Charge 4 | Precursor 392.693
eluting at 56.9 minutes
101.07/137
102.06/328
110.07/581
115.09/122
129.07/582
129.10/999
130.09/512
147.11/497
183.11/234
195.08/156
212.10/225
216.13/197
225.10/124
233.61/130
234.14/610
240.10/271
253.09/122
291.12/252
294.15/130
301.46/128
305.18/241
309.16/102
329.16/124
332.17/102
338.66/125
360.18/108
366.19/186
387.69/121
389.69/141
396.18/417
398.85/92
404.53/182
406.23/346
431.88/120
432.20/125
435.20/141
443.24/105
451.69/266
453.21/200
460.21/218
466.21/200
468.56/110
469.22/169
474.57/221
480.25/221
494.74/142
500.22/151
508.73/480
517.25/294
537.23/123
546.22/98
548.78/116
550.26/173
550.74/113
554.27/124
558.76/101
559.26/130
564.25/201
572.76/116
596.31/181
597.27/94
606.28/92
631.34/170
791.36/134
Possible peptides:
1. EQVDHGRDPQTASK (very strong)
Modifications: none | Chemical formula: C63H102N22O25 | Theoretical neutral mass: 1566.7386 Da | Matched intensity: 51% | Bonds covered: 8 of 13 | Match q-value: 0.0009 | Species: Vibrio anguillarum
Ions assigned: 147.11 [y1]; 234.14 [y2]; 305.18 [y3]; 406.23 [y4]; 631.34 [y6]; 480.25 [y9++]; 548.78 [y10++]; 366.19 [y10+++]; 404.53 [y11+++]; 129.10 [y1-H2O]; 130.09 [y1-NH3]; 216.13 [y2-H2O]; 240.10 [b2-H2O]; 460.21 [b8-H2O++]; 508.73 [b9-H2O++]; 572.76 [b10-H2O++]; 102.06 [a1]; 225.10 [int DH-CO]; 253.09 [int DH]; 329.16 [int GRD]; 466.21 [int DHGR]; 101.07 [Imm-Q]; 110.07 [Imm-H]

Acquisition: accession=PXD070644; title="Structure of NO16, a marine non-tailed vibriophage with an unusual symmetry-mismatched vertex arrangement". The study covers Vibrio anguillarum and Elsinorevirus NO16. Recorded for this sample: strain: NO16; material: purified virions; extract: S-Trap trypsin digestion; genome: MH730557. Digestion: trypsin. The fragmentation method was HCD, and the measurements were made on Orbitrap Exploris 240.